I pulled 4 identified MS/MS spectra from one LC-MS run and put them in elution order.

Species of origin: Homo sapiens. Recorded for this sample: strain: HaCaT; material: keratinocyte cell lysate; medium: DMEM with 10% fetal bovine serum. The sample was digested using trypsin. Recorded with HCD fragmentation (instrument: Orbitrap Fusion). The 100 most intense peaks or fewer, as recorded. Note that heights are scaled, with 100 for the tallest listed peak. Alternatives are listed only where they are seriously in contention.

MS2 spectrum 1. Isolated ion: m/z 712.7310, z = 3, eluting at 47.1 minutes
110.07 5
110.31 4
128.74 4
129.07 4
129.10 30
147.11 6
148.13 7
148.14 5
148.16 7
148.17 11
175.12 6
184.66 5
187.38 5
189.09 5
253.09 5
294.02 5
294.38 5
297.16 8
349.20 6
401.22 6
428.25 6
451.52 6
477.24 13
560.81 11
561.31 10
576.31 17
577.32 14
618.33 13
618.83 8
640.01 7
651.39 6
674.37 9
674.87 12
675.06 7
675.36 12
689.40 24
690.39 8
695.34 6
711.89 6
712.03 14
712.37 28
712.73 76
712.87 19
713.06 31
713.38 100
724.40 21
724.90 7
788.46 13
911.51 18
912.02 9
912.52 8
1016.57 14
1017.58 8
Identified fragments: y1 +R at 175.12, y5 at 477.24, y6 +V at 576.31, y7 +L at 689.40, y8 +V at 788.46, y10 +DL at 1016.57, y17 2+ at 911.51, b4 at 428.25, b10 2+ at 560.81, b11 2+ +D at 618.33, b12 2+ +L at 674.87, b13 2+ +V at 724.40, b3-H2O at 297.16, parent 3+ at 712.73, int(ST) at 189.09, int(HD) at 253.09, Imm-H at 110.07, b10 2+ iso1 at 561.31, b11 2+ iso1 at 618.83, parent 3+ iso1 at 713.06, b13 2+ iso1 at 724.90, y17 2+ iso1 at 912.02, y17 2+ iso2 at 912.52, y10 iso1 at 1017.58
Putative peptide: DAKLDKAQIHDLVLVGGSTR
How sure: fairly confident
Bond coverage: 9 of 19; Species: Homo sapiens; Residues the ladder does not order: D1-K3, D5-H10, G16-T19

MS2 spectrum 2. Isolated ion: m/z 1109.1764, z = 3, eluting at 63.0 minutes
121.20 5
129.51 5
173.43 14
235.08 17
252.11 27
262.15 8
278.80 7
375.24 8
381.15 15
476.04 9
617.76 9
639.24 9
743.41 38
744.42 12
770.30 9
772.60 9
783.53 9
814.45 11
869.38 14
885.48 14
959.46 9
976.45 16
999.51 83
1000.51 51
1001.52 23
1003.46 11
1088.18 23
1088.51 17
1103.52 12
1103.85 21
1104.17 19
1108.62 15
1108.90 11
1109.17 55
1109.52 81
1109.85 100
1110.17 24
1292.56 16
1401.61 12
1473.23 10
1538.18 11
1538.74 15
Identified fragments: y2 +SR at 262.15, y3 +L at 375.24, y7 at 743.41, y8 +A at 814.45, y9 +A at 885.48, b2 +NH at 252.11, b3 +E at 381.15, b5 +EE at 639.24, b16 2+ at 869.38, b2-NH3 at 235.08, parent-NH3 3+ at 1103.52, y7 iso1 at 744.42, parent-NH3 3+ iso1 at 1103.85
Putative peptide: NHEEEMNALRGQVGGDVNVEM(ox)DAAPGVDLSR
How sure: fairly confident
Bond coverage: 9 of 30; Species: Homo sapiens; Residues the ladder does not order: N1-H2, M6-D16, V17-D22, P25-D28, S30-R31

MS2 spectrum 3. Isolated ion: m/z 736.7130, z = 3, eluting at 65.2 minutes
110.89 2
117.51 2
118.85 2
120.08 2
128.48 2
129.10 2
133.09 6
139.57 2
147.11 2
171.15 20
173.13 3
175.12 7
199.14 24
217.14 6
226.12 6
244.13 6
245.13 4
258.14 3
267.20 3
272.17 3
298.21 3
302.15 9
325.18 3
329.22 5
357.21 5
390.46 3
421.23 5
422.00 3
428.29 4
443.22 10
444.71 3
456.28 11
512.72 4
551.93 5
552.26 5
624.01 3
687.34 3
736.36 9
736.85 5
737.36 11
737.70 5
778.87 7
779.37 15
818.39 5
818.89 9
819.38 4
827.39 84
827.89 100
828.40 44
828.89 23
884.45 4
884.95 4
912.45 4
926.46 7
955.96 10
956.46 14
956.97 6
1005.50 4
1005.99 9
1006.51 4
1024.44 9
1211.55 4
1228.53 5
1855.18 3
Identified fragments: y1 +R at 175.12, y3 +HM at 443.22, y13 2+ at 778.87, y14 2+ +P at 827.39, y16 2+ +GL at 912.45, y17 2+ +S at 955.96, y18 2+ +V at 1005.50, b2 +VV at 199.14, b3 +V at 298.21, y9-NH3 at 1211.55, y14-H2O 2+ at 818.39, y14-NH3 2+ at 818.89, a2 at 171.15, int(VSG-H2O) at 226.12, int(VSG) at 244.13, int(DLK) at 357.21, y14 2+ iso1 at 827.89, y14 2+ iso2 at 828.40, y14 2+ iso3 at 828.89, y17 2+ iso1 at 956.46, y17 2+ iso2 at 956.97
Putative peptide: VVVSGLPPSGSWQDLKDHMR
How sure: fairly confident
Bond coverage: 7 of 19; Species: Homo sapiens; Residues the ladder does not order: G5-L6, P8-D17, H18-M19

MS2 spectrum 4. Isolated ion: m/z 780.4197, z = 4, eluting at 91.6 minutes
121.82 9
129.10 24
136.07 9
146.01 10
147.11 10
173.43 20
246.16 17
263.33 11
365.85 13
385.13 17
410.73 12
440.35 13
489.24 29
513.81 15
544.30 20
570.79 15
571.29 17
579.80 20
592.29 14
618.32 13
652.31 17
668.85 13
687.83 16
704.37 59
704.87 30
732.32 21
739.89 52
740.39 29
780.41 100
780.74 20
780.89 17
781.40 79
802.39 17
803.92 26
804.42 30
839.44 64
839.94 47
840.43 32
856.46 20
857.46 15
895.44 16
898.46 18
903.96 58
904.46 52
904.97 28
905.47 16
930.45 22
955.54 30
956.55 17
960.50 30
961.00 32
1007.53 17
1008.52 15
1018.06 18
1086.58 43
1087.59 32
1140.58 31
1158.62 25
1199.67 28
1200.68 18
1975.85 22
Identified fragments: y1 +K at 147.11, y7 at 895.44, y8 +I at 1008.52, y11 2+ +GGI at 618.32, y12 2+ +T at 668.85, y13 2+ +A at 704.37, y14 2+ +A at 739.89, y15 2+ +Q at 803.92, y16 2+ +A at 839.44, y17 2+ +E at 903.96, y18 2+ +L at 960.50, b8 at 856.46, b9 +V at 955.54, b10 +M at 1086.58, b11 +L at 1199.67, y1-H2O at 129.10, y14 2+ iso1 at 740.39, y15 2+ iso1 at 804.42, y16 2+ iso1 at 839.94, b8 iso1 at 857.46, y17 2+ iso1 at 904.46, y17 2+ iso2 at 904.97, y17 2+ iso3 at 905.47, y18 2+ iso1 at 961.00, b10 iso1 at 1087.59, b11 iso1 at 1200.68
Putative peptide: KLISPESTVMLLEAQAATGGIIDPHRNEK
How sure: confident
Bond coverage: 14 of 28; Species: Homo sapiens; Residues the ladder does not order: K1-T8, G19-I21, D23-E28